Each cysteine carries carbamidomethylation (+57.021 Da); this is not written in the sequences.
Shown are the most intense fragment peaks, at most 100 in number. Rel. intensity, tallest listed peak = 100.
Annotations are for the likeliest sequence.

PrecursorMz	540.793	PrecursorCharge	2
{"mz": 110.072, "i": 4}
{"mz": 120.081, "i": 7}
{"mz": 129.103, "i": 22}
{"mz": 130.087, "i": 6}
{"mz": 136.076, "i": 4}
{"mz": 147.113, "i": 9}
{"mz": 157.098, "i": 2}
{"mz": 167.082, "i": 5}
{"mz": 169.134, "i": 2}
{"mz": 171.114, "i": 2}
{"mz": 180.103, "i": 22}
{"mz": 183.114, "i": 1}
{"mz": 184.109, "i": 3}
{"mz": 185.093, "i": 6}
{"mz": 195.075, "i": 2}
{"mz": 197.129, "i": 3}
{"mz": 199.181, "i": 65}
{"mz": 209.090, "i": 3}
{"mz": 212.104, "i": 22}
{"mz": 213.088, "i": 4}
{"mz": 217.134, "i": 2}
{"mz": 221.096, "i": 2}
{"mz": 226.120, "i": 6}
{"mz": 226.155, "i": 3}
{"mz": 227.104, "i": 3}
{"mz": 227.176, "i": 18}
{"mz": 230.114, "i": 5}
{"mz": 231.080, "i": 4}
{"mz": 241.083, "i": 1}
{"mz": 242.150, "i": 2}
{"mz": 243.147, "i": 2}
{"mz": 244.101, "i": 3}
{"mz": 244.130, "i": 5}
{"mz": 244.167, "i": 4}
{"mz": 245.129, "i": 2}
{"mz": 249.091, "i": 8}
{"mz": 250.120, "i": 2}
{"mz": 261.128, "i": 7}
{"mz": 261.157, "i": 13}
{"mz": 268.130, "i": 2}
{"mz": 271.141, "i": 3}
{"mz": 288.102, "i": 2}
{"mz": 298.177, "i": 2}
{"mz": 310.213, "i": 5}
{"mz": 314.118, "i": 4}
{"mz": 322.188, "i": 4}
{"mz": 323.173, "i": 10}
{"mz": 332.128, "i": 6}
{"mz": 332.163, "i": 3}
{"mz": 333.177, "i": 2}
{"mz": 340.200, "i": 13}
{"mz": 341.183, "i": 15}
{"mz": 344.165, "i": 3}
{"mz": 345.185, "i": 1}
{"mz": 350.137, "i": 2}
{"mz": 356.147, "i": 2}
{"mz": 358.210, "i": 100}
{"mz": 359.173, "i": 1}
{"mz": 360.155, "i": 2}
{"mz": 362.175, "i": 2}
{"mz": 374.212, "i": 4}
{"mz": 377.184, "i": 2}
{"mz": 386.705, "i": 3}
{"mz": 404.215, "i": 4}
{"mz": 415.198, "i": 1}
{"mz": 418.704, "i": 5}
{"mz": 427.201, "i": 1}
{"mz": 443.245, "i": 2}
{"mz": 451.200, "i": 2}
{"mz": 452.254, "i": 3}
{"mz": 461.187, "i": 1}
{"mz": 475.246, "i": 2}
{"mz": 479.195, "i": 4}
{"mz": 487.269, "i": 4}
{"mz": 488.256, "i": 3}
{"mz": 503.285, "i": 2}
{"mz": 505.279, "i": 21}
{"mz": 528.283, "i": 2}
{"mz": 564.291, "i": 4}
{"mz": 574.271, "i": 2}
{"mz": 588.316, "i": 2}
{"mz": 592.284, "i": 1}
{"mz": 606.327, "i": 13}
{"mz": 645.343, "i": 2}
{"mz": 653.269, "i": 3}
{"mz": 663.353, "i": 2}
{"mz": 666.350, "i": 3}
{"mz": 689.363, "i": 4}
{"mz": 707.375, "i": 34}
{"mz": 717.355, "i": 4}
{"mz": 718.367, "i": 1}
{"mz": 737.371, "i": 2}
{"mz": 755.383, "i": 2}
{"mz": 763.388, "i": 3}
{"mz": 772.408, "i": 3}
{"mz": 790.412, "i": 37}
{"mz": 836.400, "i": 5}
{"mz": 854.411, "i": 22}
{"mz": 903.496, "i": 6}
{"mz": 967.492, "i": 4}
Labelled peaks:
- y1, 147.113
- y2, 261.157
- y3, 358.210
- y4, 505.279
- y5, 606.327
- y6, 707.375
- y7, 854.411
- y8, 967.492
- b2, 227.176
- b3, 374.212
- y1-H2O, 129.103
- y1-NH3, 130.087
- y2-H2O, 243.147
- y2-NH3, 244.130
- y3-H2O, 340.200
- y3-NH3, 341.183
- y4-H2O, 487.269
- y4-NH3, 488.256
- y5-H2O, 588.316
- y6-H2O, 689.363
- y6-H2O++, 345.185
- y7-CH4SO, 790.412
- y7-H2O, 836.400
- y7-H2O++, 418.704
- y8-CH4SO, 903.496
- y8-H2O++, 475.246
- b3-CH4SO, 310.213
- a2, 199.181
- int. PN-CO, 184.109
- int. PN, 212.104
- int. FP-CO, 217.134
- int. M[Oxidation]T-CO, 221.096
- int. M[Oxidation]T-H2O, 231.080
- int. FP, 245.129
- int. M[Oxidation]T, 249.091
- int. LM[Oxidation], 261.128
- int. M[Oxidation]TT-H2O, 332.128
- int. LM[Oxidation]T-H2O, 344.165
- int. M[Oxidation]TT, 350.137
- int. FPN, 359.173
- int. LM[Oxidation]T, 362.175
- imm. F, 120.081
Possible identities:
1. ILM[Oxidation]TTFPNK (confidence 0.99)
Mods: oxidation on M3
Formula: C49H81N11O14S
Bonds covered: 8 of 8
Source protein: NSFL1 cofactor p47 (NSFL1C, Q9UNZ2)
Taxon: Homo sapiens

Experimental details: The sample was prepared from Homo sapiens. The technique used to fragment the peptides was HCD.